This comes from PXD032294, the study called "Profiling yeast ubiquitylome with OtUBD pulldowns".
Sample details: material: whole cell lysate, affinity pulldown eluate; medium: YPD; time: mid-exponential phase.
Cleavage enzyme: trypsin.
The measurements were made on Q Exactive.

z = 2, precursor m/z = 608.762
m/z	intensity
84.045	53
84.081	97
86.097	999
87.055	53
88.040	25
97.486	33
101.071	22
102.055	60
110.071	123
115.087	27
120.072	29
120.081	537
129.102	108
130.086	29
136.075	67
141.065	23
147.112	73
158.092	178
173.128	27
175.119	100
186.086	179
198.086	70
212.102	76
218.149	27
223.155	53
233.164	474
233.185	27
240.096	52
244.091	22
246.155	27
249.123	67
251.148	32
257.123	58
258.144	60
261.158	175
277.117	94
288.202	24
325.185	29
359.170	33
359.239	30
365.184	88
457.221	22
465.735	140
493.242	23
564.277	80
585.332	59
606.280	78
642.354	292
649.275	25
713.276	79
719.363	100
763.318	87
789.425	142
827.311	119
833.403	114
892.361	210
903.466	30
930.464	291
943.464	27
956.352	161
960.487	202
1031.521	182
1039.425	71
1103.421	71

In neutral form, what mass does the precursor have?
The m/z less the proton mass (1.00728), all multiplied by 2, is 1215.509 Da.

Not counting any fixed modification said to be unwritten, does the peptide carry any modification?
Yes, the peptide is modified: methylthio (MMTS) blocking on C5 and oxidation on M8.

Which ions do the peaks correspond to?
147.11: y1 +K
218.15: y2 +A
365.18: y3 +M(ox)
493.24: y4 +Q
564.28: y5 +A
713.28: y6 +C(mmts)
827.31: y7 +N
956.35: y8 +E
1103.42: y9 +F
261.16: b2 +IF
129.10: y1-H2O
130.09: y1-NH3
649.28: y6-CH4SO
763.32: y7-CH4SO
892.36: y8-CH4SO
1039.43: y9-CH4SO
233.16: a2
244.09: int. EN
249.12: int. FE-CO
277.12: int. FE
84.05: imm E-H2O
84.08: imm K-NH3
86.10: imm L/I
87.06: imm N
101.07: imm Q
102.06: imm E
120.08: imm F

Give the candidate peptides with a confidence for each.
{"IFENC(mmts)AQM(ox)AK": "confident"}